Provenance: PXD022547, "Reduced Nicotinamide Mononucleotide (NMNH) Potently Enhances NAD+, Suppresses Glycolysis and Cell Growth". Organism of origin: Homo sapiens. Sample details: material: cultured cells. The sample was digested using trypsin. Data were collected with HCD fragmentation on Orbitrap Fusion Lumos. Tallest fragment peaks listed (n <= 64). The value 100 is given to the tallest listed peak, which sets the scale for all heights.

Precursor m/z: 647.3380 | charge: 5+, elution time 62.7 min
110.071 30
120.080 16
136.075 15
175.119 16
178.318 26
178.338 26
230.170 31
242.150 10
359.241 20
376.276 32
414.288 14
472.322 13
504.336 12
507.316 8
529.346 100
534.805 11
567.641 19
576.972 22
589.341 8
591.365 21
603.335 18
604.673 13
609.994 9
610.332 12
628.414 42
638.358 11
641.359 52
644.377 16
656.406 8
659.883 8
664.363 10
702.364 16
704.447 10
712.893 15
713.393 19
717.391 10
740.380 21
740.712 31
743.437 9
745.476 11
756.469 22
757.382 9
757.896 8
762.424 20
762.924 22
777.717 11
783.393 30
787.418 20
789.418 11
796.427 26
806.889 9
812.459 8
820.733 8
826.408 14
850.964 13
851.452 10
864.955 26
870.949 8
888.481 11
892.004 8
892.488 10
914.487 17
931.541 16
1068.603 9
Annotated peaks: Imm-H at 110.071 | Imm-F at 120.080 | Imm-Y at 136.075 | y1 at 175.119 | intact tag at 230.170 | internal GLA at 242.150 | y3 at 359.241 | b2 at 414.288 | y4 at 472.322 | y5 at 529.346 | b8²⁺ at 534.805 | b14³⁺ at 576.972 | b9²⁺ at 603.335 | b15³⁺ at 609.994 | b15³⁺ iso1 at 610.332 | y6 at 628.414 | b10²⁺ at 659.883 | b17³⁺ at 702.364 | b11²⁺ at 717.391 | b18³⁺ at 740.380 | b18³⁺ iso1 at 740.712 | y7 at 756.469 | b19³⁺ at 783.393 | b13-H2O²⁺ at 787.418 | b13²⁺ at 796.427 | b20³⁺ at 826.408 | b14²⁺ at 864.955 | b15²⁺ at 914.487 | b7 at 931.541 | b8 at 1068.603
Top hit: [+229.1629]-LAIEAGFHHIDSAHVYNNEEQVGLAIR, probability 0.99
Molecular formula: C141[13C]4H223N40[15N]O43
Calculated monoisotopic mass: 3231.6628 Da
Mass error: -2.8 ppm
Explained intensity: 57%
Backbone bonds with an ion: 18 of 26
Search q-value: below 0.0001
Protein match: Aldo-keto reductase family 1 member C2 (AKR1C2, P52895)
Neutral mass: 3231.654 Da